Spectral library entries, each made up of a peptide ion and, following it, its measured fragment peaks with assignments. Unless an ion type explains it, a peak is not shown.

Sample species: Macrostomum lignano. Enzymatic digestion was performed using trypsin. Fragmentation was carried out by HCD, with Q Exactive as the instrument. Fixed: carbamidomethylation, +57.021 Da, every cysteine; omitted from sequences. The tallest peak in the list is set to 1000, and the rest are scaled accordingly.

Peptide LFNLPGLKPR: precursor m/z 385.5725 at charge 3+
112.087;11 [immonium R-NH3]
120.081;1000 [immonium F]
127.087;15 [internal PG-CO]
143.118;76 [internal GL-CO]
155.081;70 [internal PG]
157.109;12 [y1-H2O]
158.093;12 [y1-NH3]
171.113;15 [internal GL]
175.119;61 [y1]
183.149;13 [internal LP-CO]
192.121;121 [y3-NH3²⁺]
200.140;277 [internal NL-CO]
211.144;16 [internal LP]
228.135;32 [internal NL]
233.165;184 [a2]
234.124;38 [internal FN-CO]
255.146;24 [y2-NH3]
261.160;16 [b2]
262.119;340 [internal FN]
268.166;57 [internal LPG]
272.172;104 [y2]
285.690;54 [y5²⁺]
334.216;437 [y6²⁺]
375.203;29 [b3]
390.759;18 [y7²⁺]
396.260;35 [internal PGLK]
400.267;40 [y3]
439.266;20 [y8-NH3²⁺]
513.353;36 [y4]
553.348;12 [y5-NH3]
570.373;173 [y5]
650.401;29 [y6-NH3]
667.425;592 [y6]
780.512;25 [y7]
ID confidence: very high, 99%

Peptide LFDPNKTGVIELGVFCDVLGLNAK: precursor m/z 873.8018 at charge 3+
102.055;82 [immonium E]
120.081;1000 [immonium F]
129.102;409 [y1-H2O]
130.086;86 [y1-NH3]
133.043;49 [immonium C(cam)]
143.118;70 [internal LG-CO]
147.113;131 [y1]
171.112;69 [internal LG]
200.139;53 [y2-H2O]
201.124;59 [y2-NH3]
212.103;80 [internal PN]
213.087;44 [internal DP]
215.139;101 [internal IE-CO]
218.150;143 [y2]
225.123;78 [internal IE-H2O]
233.165;325 [a2]
243.134;175 [internal IE]
261.159;111 [b2]
276.065;71 [internal CD]
285.155;55 [internal GLN]
300.155;69 [internal ELG]
308.106;65 [internal FC]
315.165;97 [y3-NH3]
332.193;269 [y3]
340.197;105 [internal PNK]
356.192;59 [internal GLNA]
371.228;48 [internal TGVI]
375.132;89 [internal CDV]
376.187;134 [b3]
423.133;139 [internal FCD]
445.276;103 [y4]
486.760;47 [b9²⁺]
502.299;391 [y5]
522.202;43 [internal VFCD]
597.336;49 [internal PNKTGV]
607.822;53 [b11²⁺]
615.379;167 [y6]
714.451;84 [y7]
829.476;118 [y8]
972.507;97 [b9]
989.511;137 [y9]
1136.575;116 [y10]
1292.659;44 [y12]
ID confidence: very high, 99%

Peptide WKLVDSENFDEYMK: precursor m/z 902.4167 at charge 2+
104.053;51 [immonium M]
120.081;56 [immonium F]
129.102;972 [y1-H2O]
130.087;134 [y1-NH3]
136.076;168 [immonium Y]
147.113;171 [y1]
159.092;629 [immonium W]
185.165;56 [internal LV-CO]
213.159;49 [internal LV]
245.077;48 [internal DE]
260.143;34 [y2-H2O]
262.118;33 [internal NF]
278.154;185 [y2]
293.113;27 [internal EY]
298.155;1000 [b2-NH3]
315.181;383 [b2]
328.186;42 [internal LVD]
341.254;64 [internal KLV]
377.145;30 [internal NFD]
408.137;44 [internal DEY]
410.256;80 [b3-H2O]
411.237;34 [b3-NH3]
428.266;360 [b3]
441.218;145 [y3]
456.280;34 [internal KLVD]
506.187;49 [internal ENFD]
527.333;61 [b4]
552.245;48 [y4-H2O]
570.261;179 [y4]
642.359;28 [b5]
685.285;126 [y5]
809.377;44 [y13²⁺]
832.352;44 [y6]
946.389;63 [y7]
1162.473;79 [y9]
1277.499;111 [y10]
1376.562;76 [y11]
1489.658;82 [y12]
ID confidence: very high, 99%

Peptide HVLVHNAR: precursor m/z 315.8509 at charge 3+
110.072;1000 [immonium H]
112.087;15 [immonium R-NH3]
158.092;48 [y1-NH3]
175.119;118 [y1]
185.165;82 [internal VL-CO]
186.087;25 [internal NA]
209.140;154 [a2]
213.160;40 [internal VL]
229.130;19 [y2-NH3]
237.135;167 [b2]
240.619;14 [y4-NH3²⁺]
246.156;77 [y2]
249.133;133 [y4²⁺]
252.109;23 [internal HN]
293.676;15 [b5²⁺]
298.667;28 [y5²⁺]
332.208;194 [b3-H2O]
343.172;55 [y3-NH3]
350.218;129 [b3]
355.209;14 [y6²⁺]
360.199;220 [y3]
421.292;26 [a4]
449.287;65 [b4]
480.231;18 [y4-NH3]
497.258;118 [y4]
596.326;58 [y5]
709.411;12 [y6]
ID confidence: very high, 99%